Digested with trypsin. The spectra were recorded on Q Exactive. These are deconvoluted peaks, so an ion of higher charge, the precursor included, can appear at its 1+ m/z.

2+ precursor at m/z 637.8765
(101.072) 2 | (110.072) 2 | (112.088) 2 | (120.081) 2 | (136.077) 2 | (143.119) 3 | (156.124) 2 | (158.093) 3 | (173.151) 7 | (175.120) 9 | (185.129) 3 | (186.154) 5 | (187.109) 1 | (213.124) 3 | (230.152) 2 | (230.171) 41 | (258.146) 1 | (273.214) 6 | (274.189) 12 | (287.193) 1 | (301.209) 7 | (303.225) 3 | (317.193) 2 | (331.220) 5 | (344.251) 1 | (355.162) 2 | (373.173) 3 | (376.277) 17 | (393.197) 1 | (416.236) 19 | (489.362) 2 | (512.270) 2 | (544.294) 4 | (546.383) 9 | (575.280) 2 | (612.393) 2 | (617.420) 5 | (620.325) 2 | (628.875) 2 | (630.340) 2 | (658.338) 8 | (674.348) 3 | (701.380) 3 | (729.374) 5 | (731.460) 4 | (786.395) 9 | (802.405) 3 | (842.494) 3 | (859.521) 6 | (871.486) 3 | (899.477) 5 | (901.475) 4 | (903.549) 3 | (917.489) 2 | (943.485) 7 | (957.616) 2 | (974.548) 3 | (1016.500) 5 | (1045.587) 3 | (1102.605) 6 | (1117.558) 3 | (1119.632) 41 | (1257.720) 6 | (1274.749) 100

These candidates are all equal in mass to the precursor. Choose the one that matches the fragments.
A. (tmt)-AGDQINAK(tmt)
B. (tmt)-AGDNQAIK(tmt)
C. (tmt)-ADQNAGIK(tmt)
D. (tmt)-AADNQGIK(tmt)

C, namely (tmt)-ADQNAGIK(tmt). Matched b and y ions stand at 4 for A, 6 for B, 14 for C and 8 for D.

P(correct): 99%
Ions assigned: 101.07 = immonium Q | 230.17 = intact tag | 273.21 = a1 | 301.21 = b1 | 376.28 = y1 | 416.24 = b2 | 489.36 = y2 | 544.29 = b3 | 546.38 = y3 | 617.42 = y4 | 628.88 = precursor-18^2+ | 630.34 = a4 | 658.34 = b4 | 701.38 = a5 | 729.37 = b5 | 731.46 = y5 | 786.40 = b6 | 842.49 = y6-17 | 859.52 = y6 | 871.49 = a7 | 899.48 = b7 | 974.55 = y7 | 1274.75 = precursor